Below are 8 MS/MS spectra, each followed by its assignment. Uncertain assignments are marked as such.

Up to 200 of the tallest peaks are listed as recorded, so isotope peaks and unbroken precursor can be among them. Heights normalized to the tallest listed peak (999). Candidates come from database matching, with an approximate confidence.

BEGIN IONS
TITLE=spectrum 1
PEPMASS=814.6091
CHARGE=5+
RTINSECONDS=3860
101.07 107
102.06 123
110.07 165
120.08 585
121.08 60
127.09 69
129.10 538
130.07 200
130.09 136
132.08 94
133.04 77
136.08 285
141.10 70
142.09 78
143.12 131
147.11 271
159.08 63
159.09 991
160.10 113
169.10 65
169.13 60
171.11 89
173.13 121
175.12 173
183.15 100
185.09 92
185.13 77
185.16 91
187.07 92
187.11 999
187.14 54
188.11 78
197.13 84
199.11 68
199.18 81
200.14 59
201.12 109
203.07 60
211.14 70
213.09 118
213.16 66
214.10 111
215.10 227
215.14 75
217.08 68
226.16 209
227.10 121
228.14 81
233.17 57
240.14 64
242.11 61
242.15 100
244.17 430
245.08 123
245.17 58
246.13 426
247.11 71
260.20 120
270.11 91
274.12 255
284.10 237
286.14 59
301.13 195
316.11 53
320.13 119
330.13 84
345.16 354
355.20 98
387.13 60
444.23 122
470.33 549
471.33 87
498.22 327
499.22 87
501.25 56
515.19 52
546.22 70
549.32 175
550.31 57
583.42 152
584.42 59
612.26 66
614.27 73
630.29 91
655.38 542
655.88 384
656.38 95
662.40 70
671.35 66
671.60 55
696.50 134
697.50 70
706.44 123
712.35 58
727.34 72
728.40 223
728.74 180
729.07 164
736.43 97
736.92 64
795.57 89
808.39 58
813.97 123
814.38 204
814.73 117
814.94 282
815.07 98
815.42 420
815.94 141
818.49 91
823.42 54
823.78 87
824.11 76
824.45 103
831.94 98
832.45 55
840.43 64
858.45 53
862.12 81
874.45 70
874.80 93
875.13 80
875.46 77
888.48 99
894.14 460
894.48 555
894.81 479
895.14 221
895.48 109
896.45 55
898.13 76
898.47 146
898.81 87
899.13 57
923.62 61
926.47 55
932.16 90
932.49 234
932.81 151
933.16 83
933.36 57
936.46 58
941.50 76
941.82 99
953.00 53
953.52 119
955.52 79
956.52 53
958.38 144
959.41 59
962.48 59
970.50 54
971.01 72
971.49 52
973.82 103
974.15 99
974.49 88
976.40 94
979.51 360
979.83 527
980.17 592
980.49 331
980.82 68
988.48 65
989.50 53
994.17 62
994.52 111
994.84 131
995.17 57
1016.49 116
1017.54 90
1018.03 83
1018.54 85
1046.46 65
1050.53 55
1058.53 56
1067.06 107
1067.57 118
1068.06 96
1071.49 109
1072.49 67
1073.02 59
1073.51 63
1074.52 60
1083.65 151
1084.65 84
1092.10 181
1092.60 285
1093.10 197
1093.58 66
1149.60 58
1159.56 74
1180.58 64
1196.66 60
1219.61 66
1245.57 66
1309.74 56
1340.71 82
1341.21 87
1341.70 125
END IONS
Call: C[Carbamidomethyl]IAVGESDGSIWNPDGIDPKELEDFKLQHGSILGFPK, probability 0.90
Explained peaks: 147.11 [y1]; 244.17 [y2]; 818.49 [y8]; 736.43 [y13 2+]; 1092.10 [y19 2+]; 728.40 [y19 3+]; 1340.71 [y24 2+]; 894.14 [y24 3+]; 932.16 [y25 3+]; 274.12 [b2]; 345.16 [b3]; 444.23 [b4]; 501.25 [b5]; 630.29 [b6]; 976.40 [b10]; 129.10 [y1-H2O]; 130.09 [y1-NH3]; 226.16 [y2-H2O]; 971.01 [y17-NH3 2+]; 1071.49 [b11-H2O]; 133.04 [a1]; 246.13 [a2]; 228.14 [internal AVG]; 270.11 [internal PDG]; 286.14 [internal VGE]; 355.20 [internal PKE]; 498.22 [internal PDGID]; 712.35 [internal PKELED]; 101.07 [Q immonium]; 102.06 [E immonium]; 110.07 [H immonium]; 120.08 [F immonium]; 159.09 [W immonium]; 121.08 [F immonium iso1]; 160.10 [W immonium iso1]; 245.17 [y2 iso1]; 499.22 [internal PDGID iso1]; 728.74 [y19 3+ iso1]; 729.07 [y19 3+ iso2]; 736.92 [y13 2+ iso1]; 894.48 [y24 3+ iso1]; 894.81 [y24 3+ iso2]; 895.14 [y24 3+ iso3]; 1072.49 [b11-H2O iso1]; 1092.60 [y19 2+ iso1]; 1093.10 [y19 2+ iso2]; 1341.21 [y24 2+ iso1]; 1341.70 [y24 2+ iso2]

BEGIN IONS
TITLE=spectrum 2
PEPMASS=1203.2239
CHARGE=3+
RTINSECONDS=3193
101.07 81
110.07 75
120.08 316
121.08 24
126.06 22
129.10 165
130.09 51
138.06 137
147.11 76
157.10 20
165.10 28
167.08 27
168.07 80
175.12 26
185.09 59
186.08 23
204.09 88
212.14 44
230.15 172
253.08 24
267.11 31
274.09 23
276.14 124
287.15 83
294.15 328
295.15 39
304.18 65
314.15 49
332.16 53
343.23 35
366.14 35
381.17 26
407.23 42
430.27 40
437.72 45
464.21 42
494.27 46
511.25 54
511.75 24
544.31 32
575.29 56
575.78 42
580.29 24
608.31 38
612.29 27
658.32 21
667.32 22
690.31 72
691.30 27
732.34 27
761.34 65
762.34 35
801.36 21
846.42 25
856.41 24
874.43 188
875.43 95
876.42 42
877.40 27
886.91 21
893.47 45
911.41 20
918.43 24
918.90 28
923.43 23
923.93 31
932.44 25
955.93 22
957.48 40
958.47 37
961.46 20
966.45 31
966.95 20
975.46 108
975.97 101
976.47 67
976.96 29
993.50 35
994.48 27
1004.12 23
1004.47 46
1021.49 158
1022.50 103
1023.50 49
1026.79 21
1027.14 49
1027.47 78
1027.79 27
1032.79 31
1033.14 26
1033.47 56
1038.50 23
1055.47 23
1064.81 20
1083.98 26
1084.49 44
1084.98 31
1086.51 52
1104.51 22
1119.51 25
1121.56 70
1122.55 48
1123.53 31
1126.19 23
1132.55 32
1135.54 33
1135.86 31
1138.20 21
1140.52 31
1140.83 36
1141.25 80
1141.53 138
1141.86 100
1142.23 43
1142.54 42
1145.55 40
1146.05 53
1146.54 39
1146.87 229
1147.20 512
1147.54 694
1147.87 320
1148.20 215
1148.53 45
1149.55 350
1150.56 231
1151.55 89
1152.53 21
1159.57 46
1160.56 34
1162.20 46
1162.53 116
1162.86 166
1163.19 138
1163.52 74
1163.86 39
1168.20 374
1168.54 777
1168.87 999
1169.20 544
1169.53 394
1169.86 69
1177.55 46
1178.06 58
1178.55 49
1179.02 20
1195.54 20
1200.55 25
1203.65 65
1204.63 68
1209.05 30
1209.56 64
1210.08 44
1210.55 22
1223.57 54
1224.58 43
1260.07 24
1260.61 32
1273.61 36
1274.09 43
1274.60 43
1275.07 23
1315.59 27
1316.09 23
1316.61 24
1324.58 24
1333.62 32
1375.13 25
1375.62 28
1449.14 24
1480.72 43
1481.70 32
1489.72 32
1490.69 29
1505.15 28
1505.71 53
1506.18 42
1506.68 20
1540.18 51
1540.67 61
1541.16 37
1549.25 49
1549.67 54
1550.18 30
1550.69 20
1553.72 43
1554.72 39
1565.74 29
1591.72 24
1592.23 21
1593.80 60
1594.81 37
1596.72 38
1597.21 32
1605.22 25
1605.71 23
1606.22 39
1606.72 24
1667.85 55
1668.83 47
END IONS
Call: FRC[Carbamidomethyl]PEALFQPC[Carbamidomethyl]FLGMESC[Carbamidomethyl]GIHETTFNSIMK, probability 0.90
Explained peaks: 147.11 [y1]; 877.40 [y15 2+]; 304.18 [b2]; 464.21 [b3]; 690.31 [b5]; 761.34 [b6]; 381.17 [b6 2+]; 874.43 [b7]; 437.72 [b7 2+]; 1021.49 [b8]; 511.25 [b8 2+]; 1149.55 [b9]; 575.29 [b9 2+]; 1553.72 [b12]; 129.10 [y1-H2O]; 130.09 [y1-NH3]; 287.15 [b2-NH3]; 856.41 [b7-H2O]; 1004.47 [b8-NH3]; 993.50 [a8]; 1121.56 [a9]; 332.16 [internal SIM]; 101.07 [Q immonium]; 110.07 [H immonium]; 120.08 [F immonium]; 121.08 [F immonium iso1]; 511.75 [b8 2+ iso1]; 575.78 [b9 2+ iso1]; 691.30 [b5 iso1]; 762.34 [b6 iso1]; 875.43 [b7 iso1]; 1122.55 [a9 iso1]; 1150.56 [b9 iso1]; 1151.55 [b9 iso2]; 1554.72 [b12 iso1]

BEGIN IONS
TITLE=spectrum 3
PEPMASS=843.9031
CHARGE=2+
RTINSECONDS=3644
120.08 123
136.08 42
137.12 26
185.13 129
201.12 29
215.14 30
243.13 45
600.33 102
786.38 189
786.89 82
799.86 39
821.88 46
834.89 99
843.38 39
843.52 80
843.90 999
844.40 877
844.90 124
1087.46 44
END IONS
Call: YAKFFEDYGLFMR, probability 0.60
Explained peaks: 786.38 [b6]; 834.89 [p-H2O 2+]; 843.90 [p 2+]; 120.08 [F immonium]; 136.08 [Y immonium]; 844.40 [p 2+ iso1]; 844.90 [p 2+ iso2]

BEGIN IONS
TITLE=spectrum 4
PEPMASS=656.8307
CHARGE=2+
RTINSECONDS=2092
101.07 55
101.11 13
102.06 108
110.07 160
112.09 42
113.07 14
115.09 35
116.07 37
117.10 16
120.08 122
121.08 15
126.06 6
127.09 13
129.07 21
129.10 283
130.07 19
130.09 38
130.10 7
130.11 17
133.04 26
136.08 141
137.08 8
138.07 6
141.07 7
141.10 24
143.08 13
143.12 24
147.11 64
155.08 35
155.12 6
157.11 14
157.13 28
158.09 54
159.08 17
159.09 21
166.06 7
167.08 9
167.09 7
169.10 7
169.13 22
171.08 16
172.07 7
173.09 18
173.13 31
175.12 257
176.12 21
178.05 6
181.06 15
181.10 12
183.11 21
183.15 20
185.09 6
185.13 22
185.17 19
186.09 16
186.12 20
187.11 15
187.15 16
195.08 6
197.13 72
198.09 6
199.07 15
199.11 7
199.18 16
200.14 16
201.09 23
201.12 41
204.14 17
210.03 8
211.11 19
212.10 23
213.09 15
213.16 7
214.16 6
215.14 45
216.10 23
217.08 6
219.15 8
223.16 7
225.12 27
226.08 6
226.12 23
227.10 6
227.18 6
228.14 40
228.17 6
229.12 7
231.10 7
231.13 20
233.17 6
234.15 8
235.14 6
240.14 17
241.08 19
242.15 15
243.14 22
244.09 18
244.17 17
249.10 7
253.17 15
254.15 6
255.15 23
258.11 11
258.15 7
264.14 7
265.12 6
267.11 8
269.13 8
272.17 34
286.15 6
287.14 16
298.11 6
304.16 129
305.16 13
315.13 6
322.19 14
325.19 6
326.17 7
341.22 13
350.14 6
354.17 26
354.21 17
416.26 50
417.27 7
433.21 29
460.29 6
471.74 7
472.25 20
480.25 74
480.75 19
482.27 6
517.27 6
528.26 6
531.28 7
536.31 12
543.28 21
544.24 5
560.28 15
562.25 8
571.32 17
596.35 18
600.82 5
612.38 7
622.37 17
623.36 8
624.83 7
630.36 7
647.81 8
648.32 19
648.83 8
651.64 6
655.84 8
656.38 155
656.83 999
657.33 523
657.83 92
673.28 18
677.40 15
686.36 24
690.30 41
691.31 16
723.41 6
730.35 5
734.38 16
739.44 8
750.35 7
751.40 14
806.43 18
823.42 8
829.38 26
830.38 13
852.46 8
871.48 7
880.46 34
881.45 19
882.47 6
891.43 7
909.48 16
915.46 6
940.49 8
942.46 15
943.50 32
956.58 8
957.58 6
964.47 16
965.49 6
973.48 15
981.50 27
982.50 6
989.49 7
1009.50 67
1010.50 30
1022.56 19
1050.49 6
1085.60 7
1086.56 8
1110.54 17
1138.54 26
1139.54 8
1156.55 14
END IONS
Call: [Gln->pyro-Glu]-QLELRQEEER, probability 0.99
Explained peaks: 175.12 [y1]; 304.16 [y2]; 433.21 [y3]; 562.25 [y4]; 690.30 [y5]; 480.25 [y7 2+]; 225.12 [b2]; 354.17 [b3]; 880.46 [b7]; 1009.50 [b8]; 1138.54 [b9]; 157.11 [y1-H2O]; 158.09 [y1-NH3]; 286.15 [y2-H2O]; 287.14 [y2-NH3]; 544.24 [y4-H2O]; 673.28 [y5-NH3]; 829.38 [y6-NH3]; 942.46 [y7-NH3]; 471.74 [y7-NH3 2+]; 734.38 [b6-NH3]; 197.13 [a2]; 326.17 [a3]; 852.46 [a7]; 981.50 [a8]; 648.32 [p-NH3 2+]; 656.83 [p 2+]; 101.07 [Q immonium]; 102.06 [E immonium]; 112.09 [R-NH3 immonium]; 176.12 [y1 iso1]; 305.16 [y2 iso1]; 480.75 [y7 2+ iso1]; 657.33 [p 2+ iso1]; 657.83 [p 2+ iso2]; 691.31 [y5 iso1]; 982.50 [a8 iso1]; 1010.50 [b8 iso1]; 1139.54 [b9 iso1]

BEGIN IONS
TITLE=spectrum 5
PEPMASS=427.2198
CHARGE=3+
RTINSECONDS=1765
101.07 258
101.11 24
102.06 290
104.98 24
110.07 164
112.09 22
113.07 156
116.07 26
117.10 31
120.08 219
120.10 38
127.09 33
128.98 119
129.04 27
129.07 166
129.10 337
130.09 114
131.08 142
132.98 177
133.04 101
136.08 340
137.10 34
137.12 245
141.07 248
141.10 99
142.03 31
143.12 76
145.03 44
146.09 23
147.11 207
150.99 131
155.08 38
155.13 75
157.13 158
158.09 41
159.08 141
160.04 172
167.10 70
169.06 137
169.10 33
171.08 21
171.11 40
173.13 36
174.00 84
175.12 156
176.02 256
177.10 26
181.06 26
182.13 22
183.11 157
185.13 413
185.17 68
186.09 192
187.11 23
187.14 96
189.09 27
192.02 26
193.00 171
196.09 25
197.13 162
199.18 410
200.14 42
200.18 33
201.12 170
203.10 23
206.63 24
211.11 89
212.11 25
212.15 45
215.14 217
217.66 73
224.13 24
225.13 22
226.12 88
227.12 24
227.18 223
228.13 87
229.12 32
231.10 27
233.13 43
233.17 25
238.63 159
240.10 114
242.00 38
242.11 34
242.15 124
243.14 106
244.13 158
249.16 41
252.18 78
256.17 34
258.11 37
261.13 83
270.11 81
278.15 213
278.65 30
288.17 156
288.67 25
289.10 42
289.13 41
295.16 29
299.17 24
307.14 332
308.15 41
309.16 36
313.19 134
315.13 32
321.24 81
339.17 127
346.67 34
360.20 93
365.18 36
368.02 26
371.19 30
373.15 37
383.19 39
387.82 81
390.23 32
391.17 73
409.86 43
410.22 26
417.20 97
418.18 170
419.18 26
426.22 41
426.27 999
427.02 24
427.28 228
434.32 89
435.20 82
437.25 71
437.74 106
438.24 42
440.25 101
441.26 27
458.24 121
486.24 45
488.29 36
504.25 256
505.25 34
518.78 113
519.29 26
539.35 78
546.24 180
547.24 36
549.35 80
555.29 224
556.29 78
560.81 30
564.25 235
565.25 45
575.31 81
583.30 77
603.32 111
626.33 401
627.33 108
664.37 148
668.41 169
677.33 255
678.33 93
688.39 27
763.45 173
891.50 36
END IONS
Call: DKM[Oxidation]LVIEQC[Carbamidomethyl]K, probability 0.99
Explained peaks: 147.11 [y1]; 307.14 [y2]; 435.20 [y3]; 564.25 [y4]; 677.33 [y5]; 339.17 [y5 2+]; 244.13 [b2]; 391.17 [b3]; 196.09 [b3 2+]; 504.25 [b4]; 603.32 [b5]; 129.10 [y1-H2O]; 130.09 [y1-NH3]; 289.13 [y2-H2O]; 418.18 [y3-NH3]; 546.24 [y4-H2O]; 226.12 [b2-H2O]; 373.15 [b3-H2O]; 440.25 [b4-CH4SO]; 486.24 [b4-H2O]; 101.07 [Q immonium]; 101.11 [K immonium]; 102.06 [E immonium]; 133.04 [C(cam) immonium]; 227.12 [b2-H2O iso1]; 308.15 [y2 iso1]; 419.18 [y3-NH3 iso1]; 441.26 [b4-CH4SO iso1]; 505.25 [b4 iso1]; 547.24 [y4-H2O iso1]; 565.25 [y4 iso1]; 678.33 [y5 iso1]

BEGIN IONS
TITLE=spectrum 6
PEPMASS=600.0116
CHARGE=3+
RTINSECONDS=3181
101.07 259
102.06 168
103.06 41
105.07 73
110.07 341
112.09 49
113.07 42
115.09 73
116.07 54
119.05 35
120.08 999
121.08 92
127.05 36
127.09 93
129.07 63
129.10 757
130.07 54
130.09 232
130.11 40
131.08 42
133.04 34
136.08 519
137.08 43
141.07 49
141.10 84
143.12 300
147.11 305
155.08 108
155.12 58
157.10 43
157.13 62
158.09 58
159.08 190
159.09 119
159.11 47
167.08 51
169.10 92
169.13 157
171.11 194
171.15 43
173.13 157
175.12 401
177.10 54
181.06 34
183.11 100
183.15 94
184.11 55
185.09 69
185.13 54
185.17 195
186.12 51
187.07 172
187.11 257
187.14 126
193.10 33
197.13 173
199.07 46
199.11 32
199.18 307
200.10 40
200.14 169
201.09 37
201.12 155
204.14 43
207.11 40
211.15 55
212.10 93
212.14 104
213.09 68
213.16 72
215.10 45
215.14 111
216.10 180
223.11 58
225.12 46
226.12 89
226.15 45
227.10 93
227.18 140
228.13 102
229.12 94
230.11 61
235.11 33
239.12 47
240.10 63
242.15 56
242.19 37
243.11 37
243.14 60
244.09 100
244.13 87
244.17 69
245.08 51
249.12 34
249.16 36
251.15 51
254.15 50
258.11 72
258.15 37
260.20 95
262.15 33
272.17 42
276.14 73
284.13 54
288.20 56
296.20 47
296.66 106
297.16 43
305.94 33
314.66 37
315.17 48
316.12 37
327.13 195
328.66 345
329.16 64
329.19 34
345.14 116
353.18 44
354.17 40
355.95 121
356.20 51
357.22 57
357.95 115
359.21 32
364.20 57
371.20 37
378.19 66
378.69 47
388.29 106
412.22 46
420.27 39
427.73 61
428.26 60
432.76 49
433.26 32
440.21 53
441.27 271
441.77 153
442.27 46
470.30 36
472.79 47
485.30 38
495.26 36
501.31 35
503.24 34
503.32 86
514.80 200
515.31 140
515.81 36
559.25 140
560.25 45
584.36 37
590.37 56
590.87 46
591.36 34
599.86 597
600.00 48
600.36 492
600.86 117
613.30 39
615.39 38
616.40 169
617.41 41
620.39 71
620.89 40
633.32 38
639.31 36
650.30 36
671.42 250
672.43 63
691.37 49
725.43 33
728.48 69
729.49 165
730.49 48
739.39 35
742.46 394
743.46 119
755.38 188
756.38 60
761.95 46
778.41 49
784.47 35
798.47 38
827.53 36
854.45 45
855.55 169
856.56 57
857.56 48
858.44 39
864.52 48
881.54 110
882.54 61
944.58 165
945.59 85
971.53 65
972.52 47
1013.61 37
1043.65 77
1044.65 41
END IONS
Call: M[Oxidation]KGPEPVVSQIIDKLK, probability 0.99
Explained peaks: 147.11 [y1]; 260.20 [y2]; 388.29 [y3]; 503.32 [y4]; 616.40 [y5]; 729.49 [y6]; 944.58 [y8]; 472.79 [y8 2+]; 1043.65 [y9]; 620.39 [y11 2+]; 761.95 [y14 2+]; 276.14 [b2]; 167.08 [b3 2+]; 559.25 [b5]; 328.66 [b6 2+]; 755.38 [b7]; 378.19 [b7 2+]; 854.45 [b8]; 427.73 [b8 2+]; 129.10 [y1-H2O]; 130.09 [y1-NH3]; 242.19 [y2-H2O]; 420.27 [y7-H2O 2+]; 212.14 [b2-CH4SO]; 495.26 [b5-CH4SO]; 101.07 [Q immonium]; 102.06 [E immonium]; 130.11 [y1-H2O iso1]; 329.16 [b6 2+ iso1]; 378.69 [b7 2+ iso1]; 617.41 [y5 iso1]; 620.89 [y11 2+ iso1]; 730.49 [y6 iso1]; 756.38 [b7 iso1]; 945.59 [y8 iso1]

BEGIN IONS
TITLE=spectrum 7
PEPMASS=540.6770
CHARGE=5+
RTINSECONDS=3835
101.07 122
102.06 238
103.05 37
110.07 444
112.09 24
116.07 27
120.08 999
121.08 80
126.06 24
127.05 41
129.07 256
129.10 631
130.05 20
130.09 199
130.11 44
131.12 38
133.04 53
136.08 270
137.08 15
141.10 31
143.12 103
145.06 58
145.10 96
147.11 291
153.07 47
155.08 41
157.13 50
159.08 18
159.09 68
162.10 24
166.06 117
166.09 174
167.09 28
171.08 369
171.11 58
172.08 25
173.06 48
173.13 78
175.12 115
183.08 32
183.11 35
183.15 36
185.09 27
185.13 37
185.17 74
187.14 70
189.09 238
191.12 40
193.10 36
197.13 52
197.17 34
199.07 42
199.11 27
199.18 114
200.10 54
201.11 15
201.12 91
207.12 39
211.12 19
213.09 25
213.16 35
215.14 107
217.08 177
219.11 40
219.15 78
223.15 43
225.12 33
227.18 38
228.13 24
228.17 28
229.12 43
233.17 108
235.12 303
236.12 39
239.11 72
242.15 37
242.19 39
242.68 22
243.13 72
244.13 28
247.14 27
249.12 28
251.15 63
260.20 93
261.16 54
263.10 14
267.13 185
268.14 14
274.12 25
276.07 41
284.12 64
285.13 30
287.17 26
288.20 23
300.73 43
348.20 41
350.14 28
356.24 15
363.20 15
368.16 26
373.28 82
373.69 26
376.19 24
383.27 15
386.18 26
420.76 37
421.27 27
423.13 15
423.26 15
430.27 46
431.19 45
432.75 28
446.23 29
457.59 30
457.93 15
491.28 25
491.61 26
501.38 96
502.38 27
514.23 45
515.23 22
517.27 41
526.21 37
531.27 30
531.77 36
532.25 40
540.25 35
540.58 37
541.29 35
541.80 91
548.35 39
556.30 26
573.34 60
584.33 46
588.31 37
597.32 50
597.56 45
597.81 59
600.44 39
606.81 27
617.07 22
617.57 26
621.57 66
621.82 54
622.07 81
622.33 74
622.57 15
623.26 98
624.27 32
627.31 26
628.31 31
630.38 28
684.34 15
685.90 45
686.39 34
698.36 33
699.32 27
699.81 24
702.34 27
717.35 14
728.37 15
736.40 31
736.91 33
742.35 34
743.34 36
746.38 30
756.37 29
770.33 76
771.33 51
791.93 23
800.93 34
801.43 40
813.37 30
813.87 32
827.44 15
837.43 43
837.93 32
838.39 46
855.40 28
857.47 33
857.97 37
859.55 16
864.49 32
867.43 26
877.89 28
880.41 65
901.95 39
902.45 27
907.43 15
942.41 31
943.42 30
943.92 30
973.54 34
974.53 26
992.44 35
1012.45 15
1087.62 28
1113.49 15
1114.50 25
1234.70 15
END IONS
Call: TDPHLC[Carbamidomethyl]DFLETHFLDEEVKLIK, probability 0.90
Explained peaks: 147.11 [y1]; 260.20 [y2]; 373.28 [y3]; 187.14 [y3 2+]; 501.38 [y4]; 600.44 [y5]; 300.73 [y5 2+]; 685.90 [y11 2+]; 457.59 [y11 3+]; 491.28 [y12 3+]; 800.93 [y13 2+]; 857.47 [y14 2+]; 217.08 [b2]; 129.10 [y1-H2O]; 130.09 [y1-NH3]; 242.19 [y2-H2O]; 242.68 [y4-NH3 2+]; 356.24 [y6-H2O 2+]; 420.76 [y7-H2O 2+]; 791.93 [y13-H2O 2+]; 199.07 [b2-H2O]; 189.09 [a2]; 348.20 [internal PHL]; 350.14 [internal DPH]; 368.16 [internal ETH]; 376.19 [internal DFL]; 386.18 [internal THF]; 423.13 [internal C[Carbamidomethyl]DF]; 526.21 [internal HLC[Carbamidomethyl]D]; 623.26 [internal PHLC[Carbamidomethyl]D]; 770.33 [internal PHLC[Carbamidomethyl]DF]; 102.06 [E immonium]; 110.07 [H immonium]; 120.08 [F immonium]; 133.04 [C(cam) immonium]; 121.08 [F immonium iso1]; 130.11 [y1-H2O iso1]; 421.27 [y7-H2O 2+ iso1]; 491.61 [y12 3+ iso1]; 502.38 [y4 iso1]; 624.27 [internal PHLC[Carbamidomethyl]D iso1]; 771.33 [internal PHLC[Carbamidomethyl]DF iso1]; 801.43 [y13 2+ iso1]; 857.97 [y14 2+ iso1]

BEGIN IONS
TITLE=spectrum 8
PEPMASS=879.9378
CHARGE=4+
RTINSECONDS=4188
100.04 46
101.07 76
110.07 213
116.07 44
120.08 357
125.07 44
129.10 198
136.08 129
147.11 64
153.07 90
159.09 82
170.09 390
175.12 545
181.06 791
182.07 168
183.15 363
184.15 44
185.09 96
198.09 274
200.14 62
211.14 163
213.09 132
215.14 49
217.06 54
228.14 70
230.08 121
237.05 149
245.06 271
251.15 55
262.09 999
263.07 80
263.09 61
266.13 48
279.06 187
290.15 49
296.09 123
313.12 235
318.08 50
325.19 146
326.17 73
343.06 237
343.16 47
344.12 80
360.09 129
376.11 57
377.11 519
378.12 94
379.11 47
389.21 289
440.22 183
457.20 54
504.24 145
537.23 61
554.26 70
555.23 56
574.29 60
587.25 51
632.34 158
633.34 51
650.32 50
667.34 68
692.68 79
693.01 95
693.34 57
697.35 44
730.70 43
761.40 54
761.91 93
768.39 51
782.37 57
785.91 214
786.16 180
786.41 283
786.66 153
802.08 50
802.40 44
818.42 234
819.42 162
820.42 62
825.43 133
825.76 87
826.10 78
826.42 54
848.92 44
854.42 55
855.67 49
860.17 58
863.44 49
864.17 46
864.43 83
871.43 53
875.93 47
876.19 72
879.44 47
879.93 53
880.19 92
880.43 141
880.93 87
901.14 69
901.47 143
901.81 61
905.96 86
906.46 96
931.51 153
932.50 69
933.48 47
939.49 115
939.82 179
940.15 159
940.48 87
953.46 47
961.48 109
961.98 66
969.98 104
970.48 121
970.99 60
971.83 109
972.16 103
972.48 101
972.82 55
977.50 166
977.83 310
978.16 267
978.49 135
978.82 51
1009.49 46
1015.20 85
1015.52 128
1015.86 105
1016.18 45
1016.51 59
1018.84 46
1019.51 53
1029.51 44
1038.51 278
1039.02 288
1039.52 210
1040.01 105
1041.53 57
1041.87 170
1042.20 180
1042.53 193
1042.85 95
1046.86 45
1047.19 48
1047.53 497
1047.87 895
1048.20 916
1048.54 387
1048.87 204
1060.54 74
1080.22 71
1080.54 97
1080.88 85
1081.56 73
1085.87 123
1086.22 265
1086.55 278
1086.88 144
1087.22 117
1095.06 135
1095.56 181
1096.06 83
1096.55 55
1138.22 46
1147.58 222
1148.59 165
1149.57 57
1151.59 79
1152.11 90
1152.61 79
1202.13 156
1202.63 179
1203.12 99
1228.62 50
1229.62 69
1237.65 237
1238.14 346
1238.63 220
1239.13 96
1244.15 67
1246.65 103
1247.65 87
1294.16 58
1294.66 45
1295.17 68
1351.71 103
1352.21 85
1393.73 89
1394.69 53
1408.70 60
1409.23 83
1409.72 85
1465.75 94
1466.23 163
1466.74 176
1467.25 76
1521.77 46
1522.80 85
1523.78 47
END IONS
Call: NM[Oxidation]DPLNDNIATLLHQSSDKFVSELWKDVDR, probability 0.99
Explained peaks: 175.12 [y1]; 290.15 [y2]; 389.21 [y3]; 504.24 [y4]; 632.34 [y5]; 818.42 [y6]; 931.51 [y7]; 1060.54 [y8]; 1147.58 [y9]; 574.29 [y9 2+]; 1246.65 [y10]; 1393.73 [y11]; 697.35 [y11 2+]; 761.40 [y12 2+]; 905.96 [y15 2+]; 969.98 [y16 2+]; 1038.51 [y17 2+]; 692.68 [y17 3+]; 1095.06 [y18 2+]; 1151.59 [y19 2+]; 1202.13 [y20 2+]; 1237.65 [y21 2+]; 825.43 [y21 3+]; 1294.16 [y22 2+]; 901.14 [y23 3+]; 1408.70 [y24 2+]; 939.49 [y24 3+]; 1465.75 [y25 2+]; 977.50 [y25 3+]; 1015.20 [y26 3+]; 1047.53 [y27 3+]; 785.91 [y27 4+]; 1085.87 [y28 3+]; 262.09 [b2]; 377.11 [b3]; 587.25 [b5]; 1228.62 [y10-H2O]; 1229.62 [y10-NH3]; 961.48 [y16-NH3 2+]; 1029.51 [y17-H2O 2+]; 198.09 [b2-CH4SO]; 245.06 [b2-NH3]; 313.12 [b3-CH4SO]; 360.09 [b3-NH3]; 879.93 [p 4+]; 183.15 [internal PL-CO]; 185.09 [internal DP-CO]; 200.14 [internal LN-CO]; 211.14 [internal PL]; 213.09 [internal DP]; 215.14 [internal TL]; 228.14 [internal LN]; 230.08 [internal ND]; 251.15 [internal LH]; 263.07 [internal M[Oxidation]D]; 266.13 [internal HQ]; 325.19 [internal PLN]; 326.17 [internal DPL]; 343.16 [internal LND]; 344.12 [internal NDN]; 440.22 [internal DPLN]; 457.20 [internal LNDN]; 554.26 [internal PLNDN]; 667.34 [internal PLNDNI]; 101.07 [Q immonium]; 110.07 [H immonium]; 120.08 [F immonium]; 159.09 [W immonium]; 184.15 [internal PL-CO iso1]; 263.09 [b2 iso1]; 378.12 [b3 iso1]; 633.34 [y5 iso1]; 693.01 [y17 3+ iso1]; 761.91 [y12 2+ iso1]; 786.16 [y27 4+ iso1]; 786.41 [y27 4+ iso2]; 786.66 [y27 4+ iso3]; 819.42 [y6 iso1]; 820.42 [y6 iso2]; 825.76 [y21 3+ iso1]; 826.10 [y21 3+ iso2]; 901.47 [y23 3+ iso1]; 901.81 [y23 3+ iso2]; 906.46 [y15 2+ iso1]; 932.50 [y7 iso1]; 961.98 [y16-NH3 2+ iso1]; 970.48 [y16 2+ iso1]; 977.83 [y25 3+ iso1]; 978.16 [y25 3+ iso2]; 978.49 [y25 3+ iso3]; 1015.52 [y26 3+ iso1]; 1015.86 [y26 3+ iso2]; 1039.02 [y17 2+ iso1]; 1039.52 [y17 2+ iso2]; 1040.01 [y17 2+ iso3]; 1047.87 [y27 3+ iso1]; 1048.20 [y27 3+ iso2]; 1048.54 [y27 3+ iso3]; 1095.56 [y18 2+ iso1]; 1096.06 [y18 2+ iso2]; 1148.59 [y9 iso1]; 1202.63 [y20 2+ iso1]; 1203.12 [y20 2+ iso2]; 1238.14 [y21 2+ iso1]; 1238.63 [y21 2+ iso2]; 1239.13 [y21 2+ iso3]; 1247.65 [y10 iso1]; 1294.66 [y22 2+ iso1]; 1295.17 [y22 2+ iso2]

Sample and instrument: The study looks for host proteins near annexin A3 (ANXA3) in hepatitis C virus-infected hepatoma cells, using BioID2 proximity labeling with SILAC quantification. ANXA3-BioID2 or BioID2-only cells, HCV-infected or uninfected, were biotin-labeled. SILAC-labeled Huh7.5 cells, biotin labeling, streptavidin pull-down of mixed light/heavy lysates, SDS-PAGE and in-gel trypsin digestion; nanoAcquity C18 60 min gradient, Q Exactive DDA top15 HCD. Sample conditions: organism: Homo sapiens; hepatitis C virus; strain: Huh7.5; material: cell lysate streptavidin pull-down; extract: biotinylated proteins, streptavidin enrichment, in-gel trypsin digest. Proteins were digested with trypsin. Spectra were acquired by HCD fragmentation; the instrument was Q Exactive.